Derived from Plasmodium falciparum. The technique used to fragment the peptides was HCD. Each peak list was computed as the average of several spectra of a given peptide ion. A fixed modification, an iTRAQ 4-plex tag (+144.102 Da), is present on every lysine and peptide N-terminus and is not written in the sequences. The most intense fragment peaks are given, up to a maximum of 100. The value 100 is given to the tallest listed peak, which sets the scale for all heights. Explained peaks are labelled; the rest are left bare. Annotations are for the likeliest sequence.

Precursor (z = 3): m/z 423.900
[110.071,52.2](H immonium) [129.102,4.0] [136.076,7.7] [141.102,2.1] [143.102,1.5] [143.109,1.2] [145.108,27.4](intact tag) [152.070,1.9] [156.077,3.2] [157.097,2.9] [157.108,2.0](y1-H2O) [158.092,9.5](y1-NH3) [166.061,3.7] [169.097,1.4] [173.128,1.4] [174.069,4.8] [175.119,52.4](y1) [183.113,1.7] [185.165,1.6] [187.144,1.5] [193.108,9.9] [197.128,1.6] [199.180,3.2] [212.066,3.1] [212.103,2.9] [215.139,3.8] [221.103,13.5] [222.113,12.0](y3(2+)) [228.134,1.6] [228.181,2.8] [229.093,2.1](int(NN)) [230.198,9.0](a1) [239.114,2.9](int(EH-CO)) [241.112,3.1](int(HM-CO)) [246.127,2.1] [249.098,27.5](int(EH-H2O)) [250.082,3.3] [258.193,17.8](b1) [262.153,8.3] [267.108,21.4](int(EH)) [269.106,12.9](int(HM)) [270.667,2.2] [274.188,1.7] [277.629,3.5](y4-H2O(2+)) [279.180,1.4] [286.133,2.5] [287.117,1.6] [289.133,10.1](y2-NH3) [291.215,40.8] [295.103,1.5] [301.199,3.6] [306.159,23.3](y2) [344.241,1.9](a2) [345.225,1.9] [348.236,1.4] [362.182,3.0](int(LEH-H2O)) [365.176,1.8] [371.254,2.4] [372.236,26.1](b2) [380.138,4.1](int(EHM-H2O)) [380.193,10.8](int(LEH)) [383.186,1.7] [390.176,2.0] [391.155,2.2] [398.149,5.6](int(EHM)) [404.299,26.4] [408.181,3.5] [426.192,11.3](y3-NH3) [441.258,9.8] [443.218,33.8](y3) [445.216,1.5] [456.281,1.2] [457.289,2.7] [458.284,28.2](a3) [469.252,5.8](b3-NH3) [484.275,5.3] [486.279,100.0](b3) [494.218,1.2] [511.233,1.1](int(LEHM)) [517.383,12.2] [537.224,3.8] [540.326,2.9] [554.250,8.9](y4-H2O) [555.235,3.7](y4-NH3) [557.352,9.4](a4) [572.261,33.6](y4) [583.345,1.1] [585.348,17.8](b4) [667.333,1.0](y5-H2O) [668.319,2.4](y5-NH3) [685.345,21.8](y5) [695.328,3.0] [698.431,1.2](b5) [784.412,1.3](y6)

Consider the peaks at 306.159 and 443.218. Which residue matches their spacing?
gap=137.059; residue=histidine (H); residue mass=137.059

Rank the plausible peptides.
- LNNVLEHMR - 99%

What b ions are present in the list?
b1, b2, b3, b4 and b5.